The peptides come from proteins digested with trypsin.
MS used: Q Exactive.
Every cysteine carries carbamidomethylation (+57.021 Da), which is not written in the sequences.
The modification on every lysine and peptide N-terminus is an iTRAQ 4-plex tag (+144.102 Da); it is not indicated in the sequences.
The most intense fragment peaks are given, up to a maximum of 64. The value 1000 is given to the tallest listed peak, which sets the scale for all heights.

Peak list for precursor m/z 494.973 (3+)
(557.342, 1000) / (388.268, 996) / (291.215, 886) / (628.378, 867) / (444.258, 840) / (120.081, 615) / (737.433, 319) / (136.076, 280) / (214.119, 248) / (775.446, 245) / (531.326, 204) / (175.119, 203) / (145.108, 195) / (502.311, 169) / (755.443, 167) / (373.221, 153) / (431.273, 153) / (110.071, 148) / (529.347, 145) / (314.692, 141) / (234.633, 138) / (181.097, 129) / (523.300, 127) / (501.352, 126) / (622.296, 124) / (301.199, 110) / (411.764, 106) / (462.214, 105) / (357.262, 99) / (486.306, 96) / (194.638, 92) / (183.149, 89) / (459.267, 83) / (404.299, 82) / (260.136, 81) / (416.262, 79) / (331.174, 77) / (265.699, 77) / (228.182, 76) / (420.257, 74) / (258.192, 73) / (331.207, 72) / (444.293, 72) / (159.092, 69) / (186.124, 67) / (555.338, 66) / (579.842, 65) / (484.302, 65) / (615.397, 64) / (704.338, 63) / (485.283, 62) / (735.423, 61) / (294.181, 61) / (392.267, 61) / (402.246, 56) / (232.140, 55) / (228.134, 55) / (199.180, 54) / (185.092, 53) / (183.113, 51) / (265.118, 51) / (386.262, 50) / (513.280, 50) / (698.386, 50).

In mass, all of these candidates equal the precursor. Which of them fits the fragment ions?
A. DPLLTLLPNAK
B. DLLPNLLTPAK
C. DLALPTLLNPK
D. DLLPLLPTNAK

Answer: C, DLALPTLLNPK. Matched b and y ions per candidate: 2 for A, 4 for B, 10 for C and 4 for D.

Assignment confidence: high
Peak identities: intact tag (145.108), y2-NH3++ (186.124), y2++ (194.638), internal-LN (228.134), a1+ (232.140), b1+ (260.136), y1+ (291.215), b2+ (373.221), y2+ (388.268), a3+ (416.262), b3+ (444.258), y3-H2O+ (484.302), y3-NH3+ (485.283), y3+ (502.311), a4+ (529.347), b4+ (557.342), y4+ (615.397), b6-H2O+ (737.433), b6+ (755.443)